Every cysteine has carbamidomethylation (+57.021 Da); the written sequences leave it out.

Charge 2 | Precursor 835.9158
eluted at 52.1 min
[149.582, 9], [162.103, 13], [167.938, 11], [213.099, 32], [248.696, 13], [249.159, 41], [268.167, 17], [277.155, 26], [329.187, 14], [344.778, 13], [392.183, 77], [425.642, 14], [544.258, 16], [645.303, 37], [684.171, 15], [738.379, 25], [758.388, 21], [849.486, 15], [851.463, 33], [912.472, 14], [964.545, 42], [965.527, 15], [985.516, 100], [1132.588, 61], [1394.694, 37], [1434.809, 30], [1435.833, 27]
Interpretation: YLDFFGGILTTMVGH
Reliability: firm
PTMs: none | Elemental formula: C79H115N17O21S | Calculated mass: 1669.8174 Da | Explained intensity: 58% | Protein's organism: Ferrimicrobium acidiphilum
Peak labels: y2 (213.10), a2 (249.16), b2 (277.16), b3 (392.18), y5 (544.26), y6 (645.30), y7 (758.39), y10 (985.52), y11 (1132.59), y13 (1394.69)

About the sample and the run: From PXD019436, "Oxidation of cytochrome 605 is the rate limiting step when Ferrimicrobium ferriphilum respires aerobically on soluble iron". Sampled organism(s): Ferrimicrobium acidiphilum DSM 19497. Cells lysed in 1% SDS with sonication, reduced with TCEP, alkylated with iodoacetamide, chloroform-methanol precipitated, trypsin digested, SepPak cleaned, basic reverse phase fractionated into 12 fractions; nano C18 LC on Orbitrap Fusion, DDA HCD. Recorded for this sample: strain: DSM 19497; material: cells. Digest: trypsin. The instrument in this experiment was Orbitrap Fusion; ions were fragmented by HCD.